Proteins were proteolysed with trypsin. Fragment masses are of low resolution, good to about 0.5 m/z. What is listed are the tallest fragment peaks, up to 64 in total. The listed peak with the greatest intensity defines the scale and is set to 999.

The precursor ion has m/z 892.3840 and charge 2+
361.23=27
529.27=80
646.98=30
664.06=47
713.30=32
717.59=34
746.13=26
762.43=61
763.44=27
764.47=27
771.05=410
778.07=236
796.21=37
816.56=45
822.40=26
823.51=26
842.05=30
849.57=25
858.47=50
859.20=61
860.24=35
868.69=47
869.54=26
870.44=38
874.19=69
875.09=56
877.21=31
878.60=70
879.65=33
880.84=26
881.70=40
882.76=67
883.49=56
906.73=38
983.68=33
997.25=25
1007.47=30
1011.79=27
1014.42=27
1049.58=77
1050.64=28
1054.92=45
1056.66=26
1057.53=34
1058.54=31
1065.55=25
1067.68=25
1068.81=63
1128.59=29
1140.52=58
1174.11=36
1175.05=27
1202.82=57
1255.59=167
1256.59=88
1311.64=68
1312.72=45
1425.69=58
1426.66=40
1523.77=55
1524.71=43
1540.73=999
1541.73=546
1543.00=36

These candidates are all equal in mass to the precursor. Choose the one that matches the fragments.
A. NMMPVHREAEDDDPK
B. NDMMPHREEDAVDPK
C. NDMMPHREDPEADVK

The answer is B, NDMMPHREEDAVDPK. Totals of matched b and y ions: 4 for A, 14 for B and 7 for C.

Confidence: 0.99
Fragment annotation: y5 = 529.27, y11^2 = 646.98, y13^2 = 778.07, b3 = 361.23, b9 = 1140.52, b10 = 1255.59, b12 = 1425.69, b13 = 1540.73, b13^2 = 771.05, b13-NH3 = 1523.77, p-H2O^2 = 883.49, b10 M+1 = 1256.59, b12 M+1 = 1426.66, b13-NH3 M+1 = 1524.71, b13 M+1 = 1541.73